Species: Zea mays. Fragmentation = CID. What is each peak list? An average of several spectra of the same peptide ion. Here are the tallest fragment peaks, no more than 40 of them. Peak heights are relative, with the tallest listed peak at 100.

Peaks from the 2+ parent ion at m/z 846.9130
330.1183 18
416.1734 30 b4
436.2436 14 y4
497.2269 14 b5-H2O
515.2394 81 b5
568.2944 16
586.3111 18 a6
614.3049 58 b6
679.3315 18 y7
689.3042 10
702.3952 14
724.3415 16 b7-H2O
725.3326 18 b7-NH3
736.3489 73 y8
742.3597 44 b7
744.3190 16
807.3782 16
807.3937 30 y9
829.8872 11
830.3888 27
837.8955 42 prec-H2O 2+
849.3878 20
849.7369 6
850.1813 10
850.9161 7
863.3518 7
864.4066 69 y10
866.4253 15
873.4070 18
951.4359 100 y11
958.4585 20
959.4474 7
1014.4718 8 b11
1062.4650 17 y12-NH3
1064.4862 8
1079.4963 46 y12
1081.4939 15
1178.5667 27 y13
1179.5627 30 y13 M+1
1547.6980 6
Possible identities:
- GKDDVVQSGAGGGEFAAK [99%]
Mods: none
Monoisotopic mass: 1691.8115 Da
Explained intensity: 74%
Bonds covered: 9 of 17
From protein: Aquaporin PIP2-2 (PIP2-2, Q9ATM8)
Residues whose order the peaks leave open: G1-D4, G12-E14, F15-K18